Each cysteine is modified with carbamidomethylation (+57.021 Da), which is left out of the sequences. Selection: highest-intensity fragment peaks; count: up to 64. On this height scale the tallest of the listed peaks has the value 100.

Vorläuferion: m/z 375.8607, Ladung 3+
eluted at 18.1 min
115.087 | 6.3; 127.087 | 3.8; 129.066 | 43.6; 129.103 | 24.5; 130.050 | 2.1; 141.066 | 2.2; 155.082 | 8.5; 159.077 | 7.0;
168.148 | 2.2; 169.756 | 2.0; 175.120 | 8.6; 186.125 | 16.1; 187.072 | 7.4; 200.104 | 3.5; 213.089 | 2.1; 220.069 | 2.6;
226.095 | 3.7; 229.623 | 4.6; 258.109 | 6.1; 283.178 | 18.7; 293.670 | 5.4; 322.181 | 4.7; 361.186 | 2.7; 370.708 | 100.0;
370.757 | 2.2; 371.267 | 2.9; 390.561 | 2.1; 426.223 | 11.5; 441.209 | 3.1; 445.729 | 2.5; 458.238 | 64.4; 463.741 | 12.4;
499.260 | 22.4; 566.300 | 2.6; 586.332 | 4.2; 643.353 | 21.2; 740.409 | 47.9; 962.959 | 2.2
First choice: GAAGEPGKPGER (confident, 99%)
Modifications: none; Elemental formula: C46H76N16O17; Theoretical neutral mass: 1124.5574 Da; Intensity explained: 88%; Bonds covered: 8 of 11; Order not shown by the fragments: G1-A2, G4-E5, G10-E11
Identified fragments:
* 370.708 = y7²⁺
* 458.238 = y4
* 740.409 = y7
* 129.066 = b2
* 499.260 = y10²⁺
* 643.353 = y6
* 283.178 = int. PGK
* 186.125 = int. GK
* 463.741 = y9²⁺
* 426.223 = y8-H2O²⁺
* 175.120 = y1
* 155.082 = int. PG
* 187.072 = int. GE
* 159.077 = int. GE-CO
* 258.109 = int. AGE
* 293.670 = y5²⁺
* 322.181 = y6²⁺
* 229.623 = y4²⁺
* 586.332 = y5
* 127.087 = int. PG-CO
* 200.104 = b3
* 441.209 = y4-NH3
* 361.186 = y3
* 566.300 = int. PGKPGE

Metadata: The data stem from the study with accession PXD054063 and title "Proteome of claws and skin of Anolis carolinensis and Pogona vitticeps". Species listed for the study: Anolis carolinensis and Pogona vitticeps. Tissue lysed in urea/thiourea/CHAPSO/DTT at 70 °C, homogenized, reduced, alkylated, SP3 bead cleanup, trypsin/LysC digestion, SPE; nano-LC Ultimate 3000 with Orbitrap Exploris 480 and FAIMS. The sample: material: back skin. Digestion enzyme: trypsin. The fragmentation method was HCD, and the measurements were made on Orbitrap Exploris 480.